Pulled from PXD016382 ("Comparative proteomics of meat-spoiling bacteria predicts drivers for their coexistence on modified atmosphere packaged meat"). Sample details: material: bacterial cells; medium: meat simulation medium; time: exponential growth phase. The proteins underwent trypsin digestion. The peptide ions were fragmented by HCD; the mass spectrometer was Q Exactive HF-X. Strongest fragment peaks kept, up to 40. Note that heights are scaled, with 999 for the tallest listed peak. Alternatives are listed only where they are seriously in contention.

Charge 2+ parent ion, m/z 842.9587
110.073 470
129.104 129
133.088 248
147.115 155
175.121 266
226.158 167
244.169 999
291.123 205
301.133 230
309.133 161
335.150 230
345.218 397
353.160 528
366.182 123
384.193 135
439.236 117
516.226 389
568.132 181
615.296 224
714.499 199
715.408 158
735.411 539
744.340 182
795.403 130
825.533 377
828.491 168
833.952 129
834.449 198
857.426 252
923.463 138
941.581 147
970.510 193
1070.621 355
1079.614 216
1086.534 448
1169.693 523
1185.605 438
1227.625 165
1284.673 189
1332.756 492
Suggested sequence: NTHYVELIQEITPK 0.99
PTMs: none
Calculated monoisotopic mass: 1683.8832 Da
Mass error: +11.7 ppm
Matched intensity: 68%
Protein: Beta-phosphoglucomutase (pgmB, A0AB35G1B1)
Position in protein: 83-96
Species: Leuconostoc gelidum
Observed mass: 1683.903 Da
Order not fixed by the main ion series: N1-T2, Q9-E10
Marked peaks: 147.115 = y1, 244.169 = y2, 345.218 = y3, 715.408 = y6, 828.491 = y7, 941.581 = y8, 1070.621 = y9, 1169.693 = y10, 1332.756 = y11, 735.411 = y12 2+, 353.160 = b3, 516.226 = b4, 615.296 = b5, 744.340 = b6, 857.426 = b7, 970.510 = b8, 1227.625 = b10, 129.104 = y1-H2O, 226.158 = y2-H2O, 335.150 = b3-H2O, 833.952 = precursor-H2O 2+, 834.449 = precursor-NH3 2+, 301.133 = internal HY, 110.073 = immonium H
Looks chimeric with: GSVSAVVYQQLDYTR/2 at m/z 843.44, with 175.121 = y1, 439.236 = y3, 923.463 = y7, 1086.534 = y8, 1185.605 = y9, 1284.673 = y10